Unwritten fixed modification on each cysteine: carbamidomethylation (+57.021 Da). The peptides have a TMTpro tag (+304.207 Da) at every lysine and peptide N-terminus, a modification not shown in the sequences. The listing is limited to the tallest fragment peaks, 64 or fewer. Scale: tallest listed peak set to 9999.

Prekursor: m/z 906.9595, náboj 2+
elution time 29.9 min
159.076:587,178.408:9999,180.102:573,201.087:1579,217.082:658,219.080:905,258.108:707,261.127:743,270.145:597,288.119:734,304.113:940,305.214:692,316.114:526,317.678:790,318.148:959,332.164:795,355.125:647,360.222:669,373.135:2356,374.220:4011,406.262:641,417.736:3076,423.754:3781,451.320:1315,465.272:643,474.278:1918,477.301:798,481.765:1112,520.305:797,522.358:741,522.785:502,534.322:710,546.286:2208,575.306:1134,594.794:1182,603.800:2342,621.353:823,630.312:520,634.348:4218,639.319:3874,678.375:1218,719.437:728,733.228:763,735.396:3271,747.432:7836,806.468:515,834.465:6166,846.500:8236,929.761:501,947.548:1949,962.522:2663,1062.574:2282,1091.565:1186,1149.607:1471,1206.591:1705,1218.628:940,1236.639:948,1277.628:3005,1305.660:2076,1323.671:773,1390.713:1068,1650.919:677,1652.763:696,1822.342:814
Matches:
  SQNIVTDSSSLSAEA (secure)
Formula: C68[13C]7H126N18[15N]2O31; Calculated mass: 1811.9073 Da; Precursor error: -1.6 ppm; Matched intensity: 32%; Bond coverage: 9 of 14; Protein match: Spectrin beta chain, non-erythrocytic 1 (SPTBN1, Q01082); Taxon: Homo sapiens; Order not shown by the fragments: S1-Q2, L11-A15
Peak annotations: {"y2-H2O": 201.087, "int SAE": 288.119, "int TDS": 304.113, "tag ion": 305.214, "b2": 520.305, "b3": 634.348, "a4": 719.437, "b4": 747.432, "b5": 846.500, "b6": 947.548, "b7": 1062.574, "b8": 1149.607, "b9-H2O": 1218.628, "b9": 1236.639, "b10-H2O": 1305.660, "b10": 1323.671}

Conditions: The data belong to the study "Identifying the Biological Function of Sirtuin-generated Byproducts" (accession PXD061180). The sample was obtained from Homo sapiens. Recorded for this sample: strain: HCT116; material: cell lysate; extract: soluble fraction after 48-58 °C heat gradient; multiplexed treatments: water control, O-acetyl-ADP-ribose, ADP-ribose, nicotinamide, NAD, AMP (1 mM each). Protease used: trypsin. Data were collected with HCD fragmentation on Orbitrap Fusion Lumos.